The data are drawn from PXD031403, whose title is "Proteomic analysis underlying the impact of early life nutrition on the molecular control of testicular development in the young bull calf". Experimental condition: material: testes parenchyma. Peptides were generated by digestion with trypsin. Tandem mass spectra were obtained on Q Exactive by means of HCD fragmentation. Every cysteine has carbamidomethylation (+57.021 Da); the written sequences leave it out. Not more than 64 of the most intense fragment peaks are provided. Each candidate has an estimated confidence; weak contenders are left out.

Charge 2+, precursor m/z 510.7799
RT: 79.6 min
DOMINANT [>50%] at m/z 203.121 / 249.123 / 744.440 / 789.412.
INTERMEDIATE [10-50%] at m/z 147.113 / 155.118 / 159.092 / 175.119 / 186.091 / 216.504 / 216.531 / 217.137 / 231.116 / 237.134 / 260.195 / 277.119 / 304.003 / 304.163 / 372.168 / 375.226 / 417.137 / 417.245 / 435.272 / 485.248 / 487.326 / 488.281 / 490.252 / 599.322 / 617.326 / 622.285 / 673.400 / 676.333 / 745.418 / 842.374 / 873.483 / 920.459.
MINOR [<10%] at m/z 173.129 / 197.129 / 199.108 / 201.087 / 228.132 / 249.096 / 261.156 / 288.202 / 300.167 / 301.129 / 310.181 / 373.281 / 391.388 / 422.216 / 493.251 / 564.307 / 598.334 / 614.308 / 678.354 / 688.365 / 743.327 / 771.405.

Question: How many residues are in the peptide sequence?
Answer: Its length is 8 residues.

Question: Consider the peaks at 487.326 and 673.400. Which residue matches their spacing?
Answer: Gap of 186.074 observed, consistent with residue mass 186.079 for tryptophan (W).

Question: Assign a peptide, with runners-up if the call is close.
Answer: FEAWNIIK
Probability correct: 0.99

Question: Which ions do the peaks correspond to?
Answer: 147.113 y1, 159.092 imm(W), 249.123 a2, 260.195 y2, 277.119 b2, 372.168 internal-AWN, 373.281 y3, 485.248 internal-AWNI, 487.326 y4, 673.400 y5, 744.440 y6, 873.483 y7
Likely interfering peptide: VGGHAAEYGAEALER [z=3] - 175.119 y1, 304.163 y2, 417.245 y3, 422.216 b5, 488.281 y4, 493.251 b6, 617.326 y5, 688.365 y6, 842.374 b9